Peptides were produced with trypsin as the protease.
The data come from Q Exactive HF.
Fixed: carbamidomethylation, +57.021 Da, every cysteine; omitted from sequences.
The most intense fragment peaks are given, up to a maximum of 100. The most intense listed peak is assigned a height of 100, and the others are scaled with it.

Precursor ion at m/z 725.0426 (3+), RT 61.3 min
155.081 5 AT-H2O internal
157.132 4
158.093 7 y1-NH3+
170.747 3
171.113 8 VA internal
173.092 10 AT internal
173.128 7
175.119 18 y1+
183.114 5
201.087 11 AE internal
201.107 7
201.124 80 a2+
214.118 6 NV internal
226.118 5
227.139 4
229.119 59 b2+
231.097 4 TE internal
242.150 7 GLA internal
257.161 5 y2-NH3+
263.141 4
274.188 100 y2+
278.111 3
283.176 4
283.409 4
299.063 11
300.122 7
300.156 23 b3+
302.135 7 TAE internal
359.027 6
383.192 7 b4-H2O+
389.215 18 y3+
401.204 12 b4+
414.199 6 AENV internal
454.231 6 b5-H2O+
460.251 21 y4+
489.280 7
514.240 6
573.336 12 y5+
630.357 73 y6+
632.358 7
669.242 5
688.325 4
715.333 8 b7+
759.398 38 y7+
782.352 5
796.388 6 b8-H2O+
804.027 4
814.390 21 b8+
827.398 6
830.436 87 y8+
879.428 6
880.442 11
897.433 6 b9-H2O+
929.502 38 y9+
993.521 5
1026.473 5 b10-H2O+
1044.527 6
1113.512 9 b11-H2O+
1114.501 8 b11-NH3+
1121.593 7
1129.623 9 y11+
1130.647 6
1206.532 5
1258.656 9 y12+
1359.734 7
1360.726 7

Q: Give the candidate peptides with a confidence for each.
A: DLATAENVTESLVAEGLADVR (confidence 0.99)

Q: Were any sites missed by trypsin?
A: No site was missed.

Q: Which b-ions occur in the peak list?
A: b2, b3, b4, b7 and b8.

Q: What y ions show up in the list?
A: y1, y2, y3, y4, y5, y6, y7, y8, y9, y11 and y12.

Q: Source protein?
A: Staphylococcal nuclease domain-containing protein 1 (LmTUDOR-SN, A0A1L7NZM8, Locusta migratoria), residues 103 to 123.